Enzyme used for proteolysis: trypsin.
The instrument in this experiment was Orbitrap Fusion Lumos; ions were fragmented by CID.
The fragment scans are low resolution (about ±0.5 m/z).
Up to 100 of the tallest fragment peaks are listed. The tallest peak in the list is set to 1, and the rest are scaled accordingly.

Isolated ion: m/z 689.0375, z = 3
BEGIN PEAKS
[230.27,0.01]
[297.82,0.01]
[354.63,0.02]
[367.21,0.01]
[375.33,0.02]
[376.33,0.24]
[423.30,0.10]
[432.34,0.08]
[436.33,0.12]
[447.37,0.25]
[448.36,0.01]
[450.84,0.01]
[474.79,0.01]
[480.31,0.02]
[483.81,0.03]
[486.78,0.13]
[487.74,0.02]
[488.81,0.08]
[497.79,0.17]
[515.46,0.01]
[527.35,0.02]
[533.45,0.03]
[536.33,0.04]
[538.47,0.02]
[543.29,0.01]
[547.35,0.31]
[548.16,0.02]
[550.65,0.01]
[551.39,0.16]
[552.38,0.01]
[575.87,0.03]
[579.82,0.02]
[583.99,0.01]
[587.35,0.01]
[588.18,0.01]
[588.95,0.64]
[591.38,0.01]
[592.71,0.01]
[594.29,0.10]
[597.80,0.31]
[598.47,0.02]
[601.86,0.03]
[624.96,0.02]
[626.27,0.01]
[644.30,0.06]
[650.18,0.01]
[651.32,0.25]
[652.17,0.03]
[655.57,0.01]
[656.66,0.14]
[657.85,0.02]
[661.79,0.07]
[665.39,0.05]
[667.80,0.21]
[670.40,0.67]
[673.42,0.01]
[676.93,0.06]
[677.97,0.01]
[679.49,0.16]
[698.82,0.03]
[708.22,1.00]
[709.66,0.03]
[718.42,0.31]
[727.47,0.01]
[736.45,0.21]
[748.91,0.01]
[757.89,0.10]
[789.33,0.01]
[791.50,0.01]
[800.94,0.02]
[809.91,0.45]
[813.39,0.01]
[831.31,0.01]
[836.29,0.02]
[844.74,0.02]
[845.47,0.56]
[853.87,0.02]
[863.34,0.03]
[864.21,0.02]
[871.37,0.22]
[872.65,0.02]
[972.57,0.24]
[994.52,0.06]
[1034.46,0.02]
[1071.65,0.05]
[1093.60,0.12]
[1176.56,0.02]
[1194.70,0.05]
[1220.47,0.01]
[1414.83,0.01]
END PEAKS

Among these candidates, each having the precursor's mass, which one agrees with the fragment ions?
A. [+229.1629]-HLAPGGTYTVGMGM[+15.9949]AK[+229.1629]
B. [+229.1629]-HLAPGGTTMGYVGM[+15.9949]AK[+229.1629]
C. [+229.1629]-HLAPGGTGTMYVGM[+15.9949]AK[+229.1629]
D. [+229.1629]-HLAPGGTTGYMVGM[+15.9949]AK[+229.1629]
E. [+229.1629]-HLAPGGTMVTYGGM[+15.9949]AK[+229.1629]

Option E: [+229.1629]-HLAPGGTMVTYGGM[+15.9949]AK[+229.1629]. Matched b and y ions stand at 19 for A, 22 for B, 21 for C, 22 for D and 32 for E.

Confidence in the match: 99%
What each peak is:
376.33,y1
447.37,y2
594.29,y3
651.32,y4
871.37,y6
436.33,y6(2+)
972.57,y7
486.78,y7(2+)
1071.65,y8
536.33,y8(2+)
601.86,y9(2+)
709.66,y12(2+)
757.89,y13(2+)
480.31,b2
551.39,b3
863.34,b7
432.34,b7(2+)
994.52,b8
497.79,b8(2+)
1093.60,b9
547.35,b9(2+)
1194.70,b10
597.80,b10(2+)
679.49,b11(2+)
736.45,b13(2+)
809.91,b14(2+)
845.47,b15(2+)
533.45,b3-H2O
423.30,b7-H2O(2+)
488.81,b8-H2O(2+)
538.47,b9-H2O(2+)
588.95,b10-H2O(2+)
670.40,b11-H2O(2+)
698.82,b12-H2O(2+)
800.94,b14-H2O(2+)
708.22,y5 or b12(2+)
448.36,y2 iso1
552.38,b3 iso1
652.17,y4 iso1
864.21,b7 iso1